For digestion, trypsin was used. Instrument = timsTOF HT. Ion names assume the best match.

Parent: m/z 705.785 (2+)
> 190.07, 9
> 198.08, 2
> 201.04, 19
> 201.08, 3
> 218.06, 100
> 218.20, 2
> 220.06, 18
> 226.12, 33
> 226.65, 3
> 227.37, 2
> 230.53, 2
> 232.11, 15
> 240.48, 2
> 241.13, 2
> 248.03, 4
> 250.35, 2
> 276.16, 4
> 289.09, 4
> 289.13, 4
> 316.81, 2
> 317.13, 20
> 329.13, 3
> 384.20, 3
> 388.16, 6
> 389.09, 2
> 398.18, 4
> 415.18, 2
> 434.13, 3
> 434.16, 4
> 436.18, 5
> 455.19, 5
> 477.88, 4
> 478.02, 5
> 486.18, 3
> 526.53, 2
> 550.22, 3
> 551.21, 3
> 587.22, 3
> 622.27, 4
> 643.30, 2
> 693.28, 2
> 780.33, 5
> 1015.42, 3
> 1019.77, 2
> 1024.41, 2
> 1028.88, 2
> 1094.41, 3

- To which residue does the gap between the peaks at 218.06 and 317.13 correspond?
  Gap 99.07: valine (V), residue mass 99.07.

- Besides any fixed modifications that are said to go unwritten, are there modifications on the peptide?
  Yes, the peptide has carbamidomethylation on C2, deamidation on N10 and carbamidomethylation on C11.

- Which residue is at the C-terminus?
  K (lysine).

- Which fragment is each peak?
  218.06 [b2]; 317.13 [b3]; 388.16 [b4]; 780.33 [y7]; 436.18 [y3]; 276.16 [y2]; 551.21 [y4]; 693.28 [y6]

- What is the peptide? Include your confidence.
  GC[+57.0215]VADQSAAN[+0.9840]C[+57.0215]EK [very likely]